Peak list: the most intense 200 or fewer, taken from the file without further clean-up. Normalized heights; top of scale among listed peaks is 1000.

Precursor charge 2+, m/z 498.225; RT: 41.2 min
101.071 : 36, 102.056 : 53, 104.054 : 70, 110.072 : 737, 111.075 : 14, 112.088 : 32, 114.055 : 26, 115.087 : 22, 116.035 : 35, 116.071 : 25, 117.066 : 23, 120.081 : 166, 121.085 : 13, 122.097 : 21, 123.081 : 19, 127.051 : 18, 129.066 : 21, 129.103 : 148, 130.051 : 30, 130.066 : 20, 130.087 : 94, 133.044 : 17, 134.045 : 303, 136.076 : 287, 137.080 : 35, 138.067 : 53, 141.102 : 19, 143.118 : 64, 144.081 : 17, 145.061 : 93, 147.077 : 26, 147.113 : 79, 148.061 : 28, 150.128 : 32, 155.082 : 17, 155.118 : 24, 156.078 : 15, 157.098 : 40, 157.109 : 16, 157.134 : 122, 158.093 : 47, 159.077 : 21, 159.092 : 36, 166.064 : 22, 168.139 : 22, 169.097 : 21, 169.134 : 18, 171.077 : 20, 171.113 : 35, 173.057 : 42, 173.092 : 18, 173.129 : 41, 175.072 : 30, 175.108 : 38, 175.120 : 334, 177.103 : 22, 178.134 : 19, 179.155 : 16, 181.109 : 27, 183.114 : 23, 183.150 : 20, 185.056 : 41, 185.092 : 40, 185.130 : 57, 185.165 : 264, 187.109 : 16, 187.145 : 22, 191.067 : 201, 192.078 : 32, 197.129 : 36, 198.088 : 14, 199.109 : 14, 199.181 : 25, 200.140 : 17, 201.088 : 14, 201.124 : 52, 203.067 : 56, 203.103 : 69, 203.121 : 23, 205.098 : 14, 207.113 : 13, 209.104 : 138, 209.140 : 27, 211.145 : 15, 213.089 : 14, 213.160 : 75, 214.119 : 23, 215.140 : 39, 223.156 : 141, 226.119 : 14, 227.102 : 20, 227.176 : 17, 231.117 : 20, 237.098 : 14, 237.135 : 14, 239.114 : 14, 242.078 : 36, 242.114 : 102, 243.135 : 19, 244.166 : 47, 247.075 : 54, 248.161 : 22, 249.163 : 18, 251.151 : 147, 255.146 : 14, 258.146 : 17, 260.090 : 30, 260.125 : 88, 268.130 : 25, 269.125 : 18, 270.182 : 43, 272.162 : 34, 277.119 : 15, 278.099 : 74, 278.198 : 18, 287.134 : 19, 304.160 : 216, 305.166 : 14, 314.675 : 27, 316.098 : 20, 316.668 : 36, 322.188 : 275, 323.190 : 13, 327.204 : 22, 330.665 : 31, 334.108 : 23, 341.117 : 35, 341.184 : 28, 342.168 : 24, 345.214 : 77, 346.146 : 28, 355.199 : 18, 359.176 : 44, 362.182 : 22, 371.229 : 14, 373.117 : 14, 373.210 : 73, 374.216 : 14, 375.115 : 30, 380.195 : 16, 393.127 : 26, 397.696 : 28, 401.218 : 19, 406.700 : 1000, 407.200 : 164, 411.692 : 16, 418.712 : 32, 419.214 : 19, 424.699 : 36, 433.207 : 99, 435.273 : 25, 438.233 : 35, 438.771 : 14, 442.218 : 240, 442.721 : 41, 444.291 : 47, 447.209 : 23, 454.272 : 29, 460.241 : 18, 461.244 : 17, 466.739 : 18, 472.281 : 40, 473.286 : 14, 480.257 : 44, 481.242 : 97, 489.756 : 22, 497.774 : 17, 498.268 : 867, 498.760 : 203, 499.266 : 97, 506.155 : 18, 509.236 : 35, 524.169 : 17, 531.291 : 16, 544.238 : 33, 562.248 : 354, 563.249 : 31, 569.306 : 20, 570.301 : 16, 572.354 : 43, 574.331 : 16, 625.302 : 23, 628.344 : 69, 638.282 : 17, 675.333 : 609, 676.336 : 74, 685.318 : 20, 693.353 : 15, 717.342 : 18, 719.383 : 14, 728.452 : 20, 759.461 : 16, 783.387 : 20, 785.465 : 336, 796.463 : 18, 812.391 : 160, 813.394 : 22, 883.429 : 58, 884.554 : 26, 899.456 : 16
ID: TTGIVMDSGD, probability 0.90
Molecular formula: C39H66N10O18S
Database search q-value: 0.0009
Measured neutral mass: 994.435 Da
Order not shown by the fragments: none
Annotated peaks: [(134.045, "y1"), (191.067, "y2"), (242.114, "b3-H2O"), (260.125, "b3"), (345.214, "a4"), (278.099, "y3"), (373.210, "b4"), (104.054, "immonium M"), (203.103, "b2"), (173.057, "y2-H2O"), (472.281, "b5"), (185.092, "b2-H2O"), (175.108, "a2"), (116.035, "y1-H2O"), (260.090, "y3-H2O"), (375.115, "y4-H2O"), (454.272, "b5-H2O"), (393.127, "y4"), (355.199, "b4-H2O"), (506.155, "y5-H2O"), (524.169, "y5"), (473.286, "b5 M+1"), (374.216, "b4 M+1")]

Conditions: The sample derives from Homo sapiens. The sample: strain: SK-MEL-103; material: cells; treatment: bait: FLAG-S-NRAS Q61R; extract: tandem affinity purification (anti-FLAG then S-protein). Protease used: trypsin. Precursors were fragmented using HCD; instrument: Q Exactive.